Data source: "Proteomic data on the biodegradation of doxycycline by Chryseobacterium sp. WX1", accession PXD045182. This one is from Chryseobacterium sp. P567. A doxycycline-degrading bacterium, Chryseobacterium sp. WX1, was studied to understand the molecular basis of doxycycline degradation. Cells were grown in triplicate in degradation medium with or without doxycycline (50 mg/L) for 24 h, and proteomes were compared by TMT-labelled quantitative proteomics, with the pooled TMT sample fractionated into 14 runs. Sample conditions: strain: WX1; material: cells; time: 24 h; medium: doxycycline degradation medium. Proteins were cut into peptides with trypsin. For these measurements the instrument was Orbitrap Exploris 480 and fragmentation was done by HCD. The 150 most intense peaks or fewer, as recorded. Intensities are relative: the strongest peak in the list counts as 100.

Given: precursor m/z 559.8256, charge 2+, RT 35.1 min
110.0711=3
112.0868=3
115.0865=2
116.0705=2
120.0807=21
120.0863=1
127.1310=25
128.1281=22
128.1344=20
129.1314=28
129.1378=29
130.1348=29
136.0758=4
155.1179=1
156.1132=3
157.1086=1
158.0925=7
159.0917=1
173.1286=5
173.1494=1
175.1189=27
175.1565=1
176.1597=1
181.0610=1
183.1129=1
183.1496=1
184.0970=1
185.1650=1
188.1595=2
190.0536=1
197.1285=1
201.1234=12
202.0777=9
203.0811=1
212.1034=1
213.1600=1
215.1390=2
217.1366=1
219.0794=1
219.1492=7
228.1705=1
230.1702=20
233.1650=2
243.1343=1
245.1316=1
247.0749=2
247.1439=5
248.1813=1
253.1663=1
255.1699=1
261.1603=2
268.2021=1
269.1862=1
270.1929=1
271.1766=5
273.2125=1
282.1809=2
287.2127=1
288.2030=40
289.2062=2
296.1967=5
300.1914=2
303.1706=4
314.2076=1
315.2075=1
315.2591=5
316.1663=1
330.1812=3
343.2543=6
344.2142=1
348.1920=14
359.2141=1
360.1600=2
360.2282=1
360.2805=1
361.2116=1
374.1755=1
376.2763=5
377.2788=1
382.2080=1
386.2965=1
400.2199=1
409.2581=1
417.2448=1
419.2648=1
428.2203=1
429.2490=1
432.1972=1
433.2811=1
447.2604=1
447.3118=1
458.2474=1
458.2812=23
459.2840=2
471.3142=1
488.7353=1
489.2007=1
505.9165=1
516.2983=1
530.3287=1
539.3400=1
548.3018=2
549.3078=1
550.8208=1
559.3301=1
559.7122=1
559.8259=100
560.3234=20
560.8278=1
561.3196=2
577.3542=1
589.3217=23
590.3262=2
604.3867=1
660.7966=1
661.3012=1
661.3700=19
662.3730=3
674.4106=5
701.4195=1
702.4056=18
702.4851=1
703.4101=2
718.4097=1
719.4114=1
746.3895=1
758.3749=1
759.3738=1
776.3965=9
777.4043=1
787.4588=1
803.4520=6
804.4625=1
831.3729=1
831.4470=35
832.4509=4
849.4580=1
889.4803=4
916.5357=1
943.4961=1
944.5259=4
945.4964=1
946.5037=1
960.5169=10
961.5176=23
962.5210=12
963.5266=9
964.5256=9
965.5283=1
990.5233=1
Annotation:
175.1189 y1
288.2030 y2
417.2448 y3
530.3287 y4
661.3700 y5
776.3965 y6
343.2543 b1
458.2812 b2
589.3217 b3
702.4056 b4
831.4470 b5
944.5259 b6
157.1086 y1-H2O
158.0925 y1-NH3
270.1929 y2-H2O
271.1766 y2-NH3
400.2199 y3-NH3
315.2591 a1
674.4106 a4
803.4520 a5
916.5357 a6
550.8208 precursor-H2O 2+
559.8259 precursor 2+
215.1390 int(IE-CO)
217.1366 int(MI-CO)
219.0794 int(DM-CO)
243.1343 int(IE)
245.1316 int(MI)
247.0749 int(DM)
360.1600 int(DMI)
374.1755 int(MIE)
489.2007 int(DMIE)
112.0868 Imm-R-NH3
230.1702 whole tag
127.1310 reporter
128.1281 reporter
128.1344 reporter
129.1314 reporter
129.1378 reporter
130.1348 reporter
289.2062 y2 isotope
459.2840 b2 isotope
560.3234 precursor 2+ isotope
560.8278 precursor 2+ 2nd isotope
590.3262 b3 isotope
662.3730 y5 isotope
703.4101 b4 isotope
777.4043 y6 isotope
804.4625 a5 isotope
832.4509 b5 isotope
Assignment: (+229.16)-IDMIELR
Posterior probability: 99%
Modifications: a TMT 6/10/11-plex tag on the N-terminus | Formula: C46[13C]4H88N11[15N]O14S | Calculated mass: 1117.6368 Da | Precursor mass error: -0.2 ppm | Backbone bonds with an ion: 6 of 6 | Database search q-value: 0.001 | Order not fixed by the main ion series: none